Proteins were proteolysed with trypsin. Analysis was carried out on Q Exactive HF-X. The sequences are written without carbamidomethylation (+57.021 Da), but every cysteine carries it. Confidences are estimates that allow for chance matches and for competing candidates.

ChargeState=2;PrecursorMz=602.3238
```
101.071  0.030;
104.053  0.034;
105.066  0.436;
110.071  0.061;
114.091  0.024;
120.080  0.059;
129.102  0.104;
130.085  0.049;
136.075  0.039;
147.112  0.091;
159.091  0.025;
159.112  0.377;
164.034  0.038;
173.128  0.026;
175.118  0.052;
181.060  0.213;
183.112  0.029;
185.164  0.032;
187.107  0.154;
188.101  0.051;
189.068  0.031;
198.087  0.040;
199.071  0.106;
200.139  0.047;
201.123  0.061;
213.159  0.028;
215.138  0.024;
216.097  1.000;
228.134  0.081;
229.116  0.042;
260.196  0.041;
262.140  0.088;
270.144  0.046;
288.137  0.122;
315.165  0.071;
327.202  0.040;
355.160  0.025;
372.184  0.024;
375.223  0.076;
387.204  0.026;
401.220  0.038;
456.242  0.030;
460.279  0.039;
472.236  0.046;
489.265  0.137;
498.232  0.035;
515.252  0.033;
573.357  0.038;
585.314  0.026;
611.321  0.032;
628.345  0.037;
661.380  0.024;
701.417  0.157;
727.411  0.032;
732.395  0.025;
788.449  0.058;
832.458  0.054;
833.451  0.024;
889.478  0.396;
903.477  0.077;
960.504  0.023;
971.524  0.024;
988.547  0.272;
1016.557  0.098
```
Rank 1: SQVGMVLNLDK
Probability correct: 99%
Elemental formula: C51H90N14O17S
Monoisotopic mass: 1202.6329 Da
Precursor error: +0.1 ppm
Bonds covered: 8 of 10
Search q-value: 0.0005
Measured neutral mass: 1202.633 Da
Interpreted peaks: 101.071 [immonium Q]; 104.053 [immonium M]; 129.102 [y1-H2O]; 130.085 [y1-NH3]; 147.112 [y1]; 185.164 [internal VL-CO]; 188.101 [a2]; 189.068 [internal GM]; 198.087 [b2-H2O]; 199.071 [b2-NH3]; 200.139 [internal QV-CO]; 201.123 [internal LD-CO]; 213.159 [internal VL]; 216.097 [b2]; 228.134 [internal QV]; 229.116 [internal LD]; 262.140 [y2]; 288.137 [internal VGM]; 315.165 [b3]; 327.202 [internal VLN]; 355.160 [b4-NH3]; 372.184 [b4]; 375.223 [y3]; 387.204 [internal VGMV]; 401.220 [internal GMVL]; 456.242 [internal LNLD]; 472.236 [y4-NH3]; 489.265 [y4]; 701.417 [y6]; 832.458 [y7]; 889.478 [y8]; 971.524 [y9-NH3]; 988.547 [y9]